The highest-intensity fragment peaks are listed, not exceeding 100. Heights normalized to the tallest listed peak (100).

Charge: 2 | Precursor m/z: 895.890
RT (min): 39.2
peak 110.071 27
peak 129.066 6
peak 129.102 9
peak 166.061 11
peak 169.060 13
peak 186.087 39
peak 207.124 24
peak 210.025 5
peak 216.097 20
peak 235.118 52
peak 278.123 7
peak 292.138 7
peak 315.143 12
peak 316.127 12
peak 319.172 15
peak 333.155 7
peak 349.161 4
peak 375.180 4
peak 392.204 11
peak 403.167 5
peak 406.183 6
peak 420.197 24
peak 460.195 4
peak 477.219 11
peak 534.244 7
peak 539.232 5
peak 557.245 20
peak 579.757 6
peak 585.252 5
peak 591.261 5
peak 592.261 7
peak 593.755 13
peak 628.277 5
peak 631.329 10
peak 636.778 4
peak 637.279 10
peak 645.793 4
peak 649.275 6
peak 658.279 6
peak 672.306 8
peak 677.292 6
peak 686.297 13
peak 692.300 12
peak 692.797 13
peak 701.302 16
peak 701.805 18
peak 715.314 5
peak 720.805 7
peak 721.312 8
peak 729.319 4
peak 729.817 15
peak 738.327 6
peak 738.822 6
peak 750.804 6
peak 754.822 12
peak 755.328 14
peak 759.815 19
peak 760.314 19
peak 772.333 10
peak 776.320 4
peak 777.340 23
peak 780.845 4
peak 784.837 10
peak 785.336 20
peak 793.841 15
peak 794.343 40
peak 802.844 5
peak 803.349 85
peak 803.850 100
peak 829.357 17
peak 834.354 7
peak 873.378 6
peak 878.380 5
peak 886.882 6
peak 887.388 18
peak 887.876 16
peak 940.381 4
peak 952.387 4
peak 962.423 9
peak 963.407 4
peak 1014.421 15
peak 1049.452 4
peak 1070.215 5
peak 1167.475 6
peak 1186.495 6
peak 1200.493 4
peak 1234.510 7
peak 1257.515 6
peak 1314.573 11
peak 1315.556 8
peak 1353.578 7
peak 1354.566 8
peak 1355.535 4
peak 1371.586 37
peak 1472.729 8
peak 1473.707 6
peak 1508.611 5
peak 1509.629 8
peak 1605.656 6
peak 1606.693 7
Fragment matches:
| m/z | ion |
|---|---|
| 333.155 | y2 |
| 557.245 | y4 |
| 715.314 | y6 |
| 772.333 | y7 |
| 829.357 | y8 |
| 754.822 | y15^2+ |
| 803.349 | y16^2+ |
| 186.087 | b2 |
| 420.197 | b4 |
| 477.219 | b5 |
| 534.244 | b6 |
| 591.261 | b7 |
| 777.340 | b8 |
| 834.354 | b9 |
| 962.423 | b10 |
| 1371.586 | b15 |
| 686.297 | b15^2+ |
| 729.817 | b16^2+ |
| 793.841 | b17^2+ |
| 315.143 | y2-H2O |
| 316.127 | y2-NH3 |
| 539.232 | y4-H2O |
| 940.381 | y9-NH3 |
| 649.275 | y13-NH3^2+ |
| 794.343 | y16-H2O^2+ |
| 169.060 | b2-NH3 |
| 403.167 | b4-NH3 |
| 460.195 | b5-NH3 |
| 760.314 | b8-NH3 |
| 1353.578 | b15-H2O |
| 1354.566 | b15-NH3 |
| 677.292 | b15-H2O^2+ |
| 720.805 | b16-H2O^2+ |
| 784.837 | b17-H2O^2+ |
| 785.336 | b17-NH3^2+ |
| 392.204 | a4 |
| 886.882 | precursor-H2O^2+ |
| 207.124 | int PH-CO |
| 216.097 | int SQ |
| 235.118 | int PH |
| 292.138 | int PHG |
| 349.161 | int PHGG |
| 406.183 | int PHGGG |
| 592.261 | int PHGGGW |
| 110.071 | imm H |
| 721.312 | b16-H2O^2+ iso1 |
| 755.328 | y15^2+ iso1 |
| 803.850 | y16^2+ iso1 |
Proposed sequence: GQPHGGGWGQGGGTHSQW, almost certain
PTMs: none; Matched intensity: 67%; Bond coverage: 15 of 17; Source protein: Major prion protein (PRNP, P04156); Protein positions: 82-99; Protein's organism: Homo sapiens

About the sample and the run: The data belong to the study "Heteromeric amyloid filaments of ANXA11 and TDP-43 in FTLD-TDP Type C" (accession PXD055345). Species sampled: Homo sapiens. The sample: material: prefrontal cortex, sarkosyl-insoluble filament extract; clinical group: FTLD-TDP type C; extract: sarkosyl-insoluble, chymotrypsin digest; fraction: 3. The enzyme used for digestion was chymotrypsin. Peptides were fragmented with HCD and the spectra were recorded on Q Exactive Plus.